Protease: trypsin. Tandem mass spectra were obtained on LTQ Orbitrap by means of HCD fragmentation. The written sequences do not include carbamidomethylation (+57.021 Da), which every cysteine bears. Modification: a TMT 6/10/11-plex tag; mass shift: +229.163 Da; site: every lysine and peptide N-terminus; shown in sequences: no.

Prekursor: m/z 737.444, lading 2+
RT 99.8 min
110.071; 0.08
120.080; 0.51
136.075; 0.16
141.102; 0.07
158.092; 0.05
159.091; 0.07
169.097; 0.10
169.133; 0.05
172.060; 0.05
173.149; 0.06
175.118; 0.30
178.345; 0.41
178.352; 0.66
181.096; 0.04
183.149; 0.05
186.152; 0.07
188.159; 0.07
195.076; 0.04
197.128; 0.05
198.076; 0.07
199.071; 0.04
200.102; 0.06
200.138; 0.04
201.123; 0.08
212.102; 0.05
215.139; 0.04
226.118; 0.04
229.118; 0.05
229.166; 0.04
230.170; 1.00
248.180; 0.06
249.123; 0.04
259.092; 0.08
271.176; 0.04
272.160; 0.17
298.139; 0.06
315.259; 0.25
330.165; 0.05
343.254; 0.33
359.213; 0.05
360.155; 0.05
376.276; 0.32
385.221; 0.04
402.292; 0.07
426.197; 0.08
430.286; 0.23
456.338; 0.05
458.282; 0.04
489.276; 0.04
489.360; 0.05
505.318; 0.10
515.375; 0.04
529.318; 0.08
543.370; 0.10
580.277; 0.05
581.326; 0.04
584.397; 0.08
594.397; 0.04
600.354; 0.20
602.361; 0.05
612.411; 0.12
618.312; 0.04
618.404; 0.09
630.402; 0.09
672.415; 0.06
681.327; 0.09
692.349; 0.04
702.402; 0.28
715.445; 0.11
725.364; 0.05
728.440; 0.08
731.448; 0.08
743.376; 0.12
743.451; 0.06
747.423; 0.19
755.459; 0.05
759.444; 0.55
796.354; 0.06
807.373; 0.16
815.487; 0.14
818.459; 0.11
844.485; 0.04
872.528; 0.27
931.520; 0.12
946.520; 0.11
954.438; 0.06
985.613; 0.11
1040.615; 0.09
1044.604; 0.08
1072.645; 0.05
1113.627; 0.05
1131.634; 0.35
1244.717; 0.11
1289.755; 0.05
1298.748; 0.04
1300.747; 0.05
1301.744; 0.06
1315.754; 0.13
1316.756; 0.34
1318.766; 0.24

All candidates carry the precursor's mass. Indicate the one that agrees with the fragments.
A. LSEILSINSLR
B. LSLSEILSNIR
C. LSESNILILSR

B, i.e. LSLSEILSNIR. Totals of matched b and y ions: 11 for A, 16 for B and 6 for C.

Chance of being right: 99%
Interpreted peaks:
y1-17	158.092
y1	175.118
cleaved tag	230.170
y2-17	271.176
a1	315.259
int(LSE)	330.165
b1	343.254
y3-17	385.221
a2	402.292
b2	430.286
y4	489.276
a3	515.375
b3	543.370
y5	602.361
b4	630.402
y6	715.445
parent-18(2+)	728.440
a5	731.448
b5	759.444
y7	844.485
b6	872.528
y8	931.520
b7	985.613
y9	1044.604
b8	1072.645
y10-18	1113.627
y10	1131.634